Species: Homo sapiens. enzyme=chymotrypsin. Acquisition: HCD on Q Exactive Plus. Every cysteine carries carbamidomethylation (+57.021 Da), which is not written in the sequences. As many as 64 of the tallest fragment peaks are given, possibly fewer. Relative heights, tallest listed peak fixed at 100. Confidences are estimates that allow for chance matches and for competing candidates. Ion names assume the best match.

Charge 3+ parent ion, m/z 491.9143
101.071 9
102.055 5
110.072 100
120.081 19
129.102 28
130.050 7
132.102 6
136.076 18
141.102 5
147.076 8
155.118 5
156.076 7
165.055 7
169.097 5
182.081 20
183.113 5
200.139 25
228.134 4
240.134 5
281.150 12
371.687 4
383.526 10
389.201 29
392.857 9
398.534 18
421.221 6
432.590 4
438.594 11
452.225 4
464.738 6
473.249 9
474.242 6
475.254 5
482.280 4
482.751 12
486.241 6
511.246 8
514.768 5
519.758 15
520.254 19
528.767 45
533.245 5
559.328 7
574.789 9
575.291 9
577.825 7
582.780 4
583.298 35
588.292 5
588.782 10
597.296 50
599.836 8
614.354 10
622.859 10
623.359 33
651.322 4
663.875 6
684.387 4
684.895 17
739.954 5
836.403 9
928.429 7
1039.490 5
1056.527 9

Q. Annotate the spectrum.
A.
mz,ion
101.071,Imm-Q
102.055,Imm-E
110.072,Imm-H
136.076,Imm-Y
141.102,int AP-CO
169.097,int AP
182.081,y1
281.150,y2
371.687,b6(2+)
421.221,b7(2+)
452.225,int VSQH
464.738,b8(2+)
486.241,precursor-NH3(3+)
519.758,b9-H2O(2+)
520.254,b9-NH3(2+)
528.767,b9(2+)
588.292,b10-H2O(2+)
588.782,b10-NH3(2+)
597.296,b10(2+)
1056.527,b9

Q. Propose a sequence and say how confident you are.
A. KCRAPEVSQHVY 99%

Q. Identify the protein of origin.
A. AP-1 complex subunit beta-1 (AP1B1, Q10567), residues 929 to 940.

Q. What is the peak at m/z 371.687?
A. The ion at m/z 371.687 is b6(2+), corresponding to the first 6 residues (KCRAPE), charge 2+.